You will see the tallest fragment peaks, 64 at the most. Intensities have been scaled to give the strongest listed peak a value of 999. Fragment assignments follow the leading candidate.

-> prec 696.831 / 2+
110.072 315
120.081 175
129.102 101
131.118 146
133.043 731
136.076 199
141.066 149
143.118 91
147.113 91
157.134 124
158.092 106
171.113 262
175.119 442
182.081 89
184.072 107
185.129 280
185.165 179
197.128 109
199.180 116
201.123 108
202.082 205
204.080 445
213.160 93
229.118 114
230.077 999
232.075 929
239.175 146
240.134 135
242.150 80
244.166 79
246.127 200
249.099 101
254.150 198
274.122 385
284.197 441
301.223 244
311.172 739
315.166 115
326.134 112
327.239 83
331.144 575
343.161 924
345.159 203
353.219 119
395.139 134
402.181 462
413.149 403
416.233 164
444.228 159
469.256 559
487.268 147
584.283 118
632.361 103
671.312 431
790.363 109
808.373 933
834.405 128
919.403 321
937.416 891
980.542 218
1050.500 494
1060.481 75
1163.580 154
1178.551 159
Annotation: 175.12 is y1 +R; 469.26 is y3 +FF; 584.28 is y4 +D; 671.31 is y5 +S; 808.37 is y6 +H; 937.42 is y7 +E; 1050.50 is y8 +I; 1163.58 is y9 +L; 230.08 is b2 +ND; 343.16 is b3 +L; 158.09 is y1-NH3; 790.36 is y6-H2O; 919.40 is y7-H2O; 326.13 is b3-NH3; 202.08 is a2; 315.17 is a3; 201.12 is int DL-CO; 229.12 is int DL; 110.07 is imm(H); 120.08 is imm(F)
Best hit: NDLIEHSDFFR
ID confidence: near certain
Lower-ranked matches: none close
Elemental formula: C62H89N17O20; Calculated monoisotopic mass: 1391.6470 Da; Matched intensity: 43%; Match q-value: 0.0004; Residues whose order the peaks leave open: N1-D2

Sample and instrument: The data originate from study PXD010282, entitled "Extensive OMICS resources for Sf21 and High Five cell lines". Species in the dataset: Spodoptera frugiperda and Trichoplusia ni. Recorded for this sample: strain: Sf21; material: cells; extract: tryptic peptides, high pH reversed-phase prefractionated; method: MaxQuant Andromeda peak list, HCD FTMS. The peptides result from digestion with trypsin. Where isotope peaks gave a fragment's charge, it was converted to its singly charged m/z.